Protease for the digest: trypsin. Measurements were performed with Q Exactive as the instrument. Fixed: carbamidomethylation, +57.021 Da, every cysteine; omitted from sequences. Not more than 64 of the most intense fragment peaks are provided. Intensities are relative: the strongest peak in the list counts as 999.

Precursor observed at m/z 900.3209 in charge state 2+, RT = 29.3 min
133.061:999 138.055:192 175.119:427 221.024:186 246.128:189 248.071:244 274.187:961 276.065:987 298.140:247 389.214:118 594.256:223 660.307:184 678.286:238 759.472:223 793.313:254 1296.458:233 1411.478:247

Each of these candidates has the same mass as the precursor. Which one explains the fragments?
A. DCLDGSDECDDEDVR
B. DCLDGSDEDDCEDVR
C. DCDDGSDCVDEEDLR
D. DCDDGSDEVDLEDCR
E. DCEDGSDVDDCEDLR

The answer is B, DCLDGSDEDDCEDVR. The counts of b and y ions that match are 6 for A, 8 for B, 2 for C, 2 for D and 2 for E.

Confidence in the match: 0.99
Explained peaks: 175.119 -> y1, 248.071 -> a2, 274.187 -> y2, 276.065 -> b2, 389.214 -> y3, 678.286 -> y5, 793.313 -> y6, 1296.458 -> y11, 1411.478 -> y12